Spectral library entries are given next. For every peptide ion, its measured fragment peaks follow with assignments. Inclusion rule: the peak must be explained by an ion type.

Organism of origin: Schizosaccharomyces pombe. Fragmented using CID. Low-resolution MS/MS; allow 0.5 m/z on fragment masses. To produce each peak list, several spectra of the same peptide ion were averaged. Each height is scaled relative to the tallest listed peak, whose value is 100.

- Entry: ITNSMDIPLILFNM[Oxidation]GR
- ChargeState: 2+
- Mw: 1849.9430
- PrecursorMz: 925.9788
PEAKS
493.30; 8 (y4)
640.40; 15 (y5)
644.30; 4 (b6-H2O)
645.10; 8 (b6-NH3)
662.10; 9 (b6)
753.30; 36 (y6)
757.30; 12 (b7-H2O)
758.20; 24 (b7-NH3)
759.20; 9 (b7-NH3 isotope)
775.40; 25 (b7)
819.00; 5 (y14^2+)
866.30; 16 (y7)
1076.60; 100 (y9)
1077.50; 45 (y9 isotope)
1081.50; 8 (b10-NH3)
1189.70; 9 (y10)
1304.40; 12 (y11)
1341.70; 3 (b12-NH3)
1358.70; 7 (b12)
1522.60; 6 (y13)
$$$$
Probability correct: 99%

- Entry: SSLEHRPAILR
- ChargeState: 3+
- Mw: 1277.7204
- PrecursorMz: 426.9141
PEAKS
175.10; 8 (y1 or b2)
285.30; 9 (y5^2+)
288.40; 8 (y2 or b3)
369.00; 42 (y9^3+ or b10^3+)
401.60; 11 (y3)
404.50; 10 (b7^2+)
417.50; 41 (b4)
421.00; 45 (p-H2O^3+)
432.00; 27 (y7^2+)
487.50; 9 (b9-H2O^2+ or y8-H2O^2+)
496.50; 61 (y8^2+ or b9^2+)
553.00; 100 (y9^2+ or b10^2+)
569.40; 23 (y5)
570.30; 7 (y5 isotope)
596.50; 16 (y10^2+)
$$$$
Probability correct: 99%

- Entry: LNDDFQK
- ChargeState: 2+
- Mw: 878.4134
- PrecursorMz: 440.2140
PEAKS
147.10; 7 (y1)
211.10; 8 (b2-NH3)
228.20; 18 (b2)
257.10; 2 (y2-H2O)
258.20; 3 (y2-NH3)
275.20; 3 (y2)
326.10; 3 (b3-NH3)
343.20; 5 (b3)
422.40; 32 (y3)
431.00; 56 (p-H2O^2+)
458.30; 4 (b4)
537.30; 15 (y4)
538.30; 3 (y4 isotope)
605.20; 2 (b5)
635.30; 2 (y5-NH3)
652.30; 100 (y5)
653.30; 19 (y5 isotope)
733.30; 6 (b6)
734.30; 4 (b6 isotope)
749.30; 9 (y6-NH3)
750.40; 3 (y6-NH3 isotope)
766.30; 35 (y6)
767.30; 11 (y6 isotope)
$$$$
Probability correct: 99%

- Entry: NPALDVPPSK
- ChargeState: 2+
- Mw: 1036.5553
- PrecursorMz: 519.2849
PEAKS
195.00; 12 (b2-NH3)
212.00; 14 (b2)
265.10; 25 (b3-H2O)
283.10; 22 (b3)
331.20; 6 (y3)
396.10; 15 (b4)
410.20; 11 (y4-H2O)
428.30; 100 (y4)
429.30; 15 (y4 isotope)
462.20; 40 (y9^2+)
493.10; 12 (b5-H2O)
527.30; 18 (y5)
593.20; 26 (b6-NH3)
610.20; 40 (b6)
611.30; 11 (b6 isotope)
642.30; 67 (y6)
643.40; 14 (y6 isotope)
737.30; 5 (y7-H2O)
755.40; 56 (y7)
756.40; 15 (y7 isotope)
826.40; 16 (y8)
827.40; 8 (y8 isotope)
891.30; 6 (b9)
$$$$
Probability correct: 99%